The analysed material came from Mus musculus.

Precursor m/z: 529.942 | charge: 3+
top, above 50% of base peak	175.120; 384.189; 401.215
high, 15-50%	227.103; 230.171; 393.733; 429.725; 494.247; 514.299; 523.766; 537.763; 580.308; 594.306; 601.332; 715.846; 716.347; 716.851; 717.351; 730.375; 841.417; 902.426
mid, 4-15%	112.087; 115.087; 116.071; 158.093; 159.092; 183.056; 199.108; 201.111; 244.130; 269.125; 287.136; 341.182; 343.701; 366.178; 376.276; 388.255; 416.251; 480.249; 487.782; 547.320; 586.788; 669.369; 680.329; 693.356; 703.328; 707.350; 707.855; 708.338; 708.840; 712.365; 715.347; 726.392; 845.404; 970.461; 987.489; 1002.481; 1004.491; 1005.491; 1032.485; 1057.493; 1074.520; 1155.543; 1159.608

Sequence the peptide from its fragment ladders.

The precursor has m/z 529.942 and charge 3+, which gives a neutral mass of 1586.804 Da.

Beginning at water plus a proton (19.018), read the y ions from the C-terminus:
y1 175.120: +156.102 = R
y3 401.215: +226.095 = a gap (could be E + P, in either order)
y4 514.299: +113.084 = L/I
y5 601.332: +87.033 = S
y6 730.375: +129.043 = E
y7 845.404: +115.029 = tentatively D
y8 902.426: +57.022 = G
Subtract the last y ion from the whole peptide (MH+): 685.39 = an unread stretch

We read the b series from the N-terminus, starting from a proton (1.007):
b1 416.251: +415.244 = W with the terminal +229.16
b(n) 987.489: +571.238 = an unread stretch
b(n) 1074.520: +87.031 = S

Between the cleavages of b 416.251 and y 902.426, by the precursor mass: 270.14 = a gap (could be N + R, in either order)

So far the sequence reads [+229.1629]-W[gap 270.14]G[gap 115.029]ESL[gap 226.095]R, with masses in place of the unread parts. L stands for leucine or isoleucine, which have the same mass.

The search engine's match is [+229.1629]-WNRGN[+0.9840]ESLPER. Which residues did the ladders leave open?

270.14 = NR (calculated 270.144)
115.029 = N[+0.9840] (calculated 115.027)
226.095 = PE (calculated 226.095)
Peptide mass: 1586.800 Da (calculated).

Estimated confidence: 99%
Fragment matches: 175.120: y1; 401.215: y3; 201.111: y3(2+); 514.299: y4; 601.332: y5; 730.375: y6; 845.404: y7; 902.426: y8; 586.788: y10(2+); 416.251: b1; 343.701: b3(2+); 429.725: b5(2+); 987.489: b6; 494.247: b6(2+); 1074.520: b7; 537.763: b7(2+); 594.306: b8(2+); 707.350: b10(2+); 158.093: y1-17; 287.136: y2-17; 384.189: y3-17; 712.365: y6-18; 1155.543: y10-17; 669.369: b3-17; 726.392: b4-17; 841.417: b5-17; 970.461: b6-17; 1057.493: b7-17; 388.255: a1; 199.108: internal-PE-28; 227.103: internal-PE; 112.087: imm. R-17; 159.092: imm. W; 230.171: intact tag; 707.855: b10(2+) M+1